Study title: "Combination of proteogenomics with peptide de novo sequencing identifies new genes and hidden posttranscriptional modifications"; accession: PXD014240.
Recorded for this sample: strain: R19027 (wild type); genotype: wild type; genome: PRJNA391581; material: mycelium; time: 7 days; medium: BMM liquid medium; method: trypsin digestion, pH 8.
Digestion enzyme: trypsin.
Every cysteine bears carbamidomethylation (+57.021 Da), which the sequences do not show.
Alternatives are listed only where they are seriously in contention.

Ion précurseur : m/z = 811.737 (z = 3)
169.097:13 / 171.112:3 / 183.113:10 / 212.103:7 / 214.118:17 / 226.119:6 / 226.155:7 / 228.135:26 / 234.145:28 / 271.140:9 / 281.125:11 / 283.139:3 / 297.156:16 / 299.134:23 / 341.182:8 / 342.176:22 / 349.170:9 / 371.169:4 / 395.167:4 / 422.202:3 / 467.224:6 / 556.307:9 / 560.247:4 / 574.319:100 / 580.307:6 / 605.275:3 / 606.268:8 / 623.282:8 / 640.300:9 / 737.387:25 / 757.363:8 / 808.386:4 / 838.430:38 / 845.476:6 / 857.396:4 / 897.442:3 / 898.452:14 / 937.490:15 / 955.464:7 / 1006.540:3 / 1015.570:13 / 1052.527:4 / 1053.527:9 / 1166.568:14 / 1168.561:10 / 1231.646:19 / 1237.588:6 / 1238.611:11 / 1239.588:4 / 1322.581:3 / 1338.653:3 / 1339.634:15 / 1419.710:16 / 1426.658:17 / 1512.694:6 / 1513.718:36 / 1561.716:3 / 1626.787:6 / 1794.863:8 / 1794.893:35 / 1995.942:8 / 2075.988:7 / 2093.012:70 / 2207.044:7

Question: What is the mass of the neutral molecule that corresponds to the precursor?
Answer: Taking the proton mass 1.00728 off the m/z and then multiplying by 3 gives 2432.189 Da.

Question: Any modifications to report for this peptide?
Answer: No.

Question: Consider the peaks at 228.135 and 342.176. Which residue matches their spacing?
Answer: gap=114.041; residue=asparagine (N); residue mass=114.043

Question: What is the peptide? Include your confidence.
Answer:
1. AGVNPSNPALSSTANDVTYPKDSK (secure, 99%)

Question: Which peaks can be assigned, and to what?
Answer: b3 (228.135) | y2 (234.145) | internal-GVN (271.140) | internal-NPS-H2O (281.125) | internal-NPA (283.139) | internal-NPS (299.134) | internal-PKD (341.182) | b4 (342.176) | y3 (349.170) | b5-NH3 (422.202) | internal-PSNPA (467.224) | y5-H2O (556.307) | y5 (574.319) | internal-PSNPAL (580.307) | b7-NH3 (623.282) | b7 (640.300) | y6 (737.387) | b9 (808.386) | y7 (838.430) | y17++ (897.442) | y8 (937.490) | y9 (1052.527) | y10 (1166.568) | y11 (1237.588) | y12 (1338.653) | y14 (1512.694)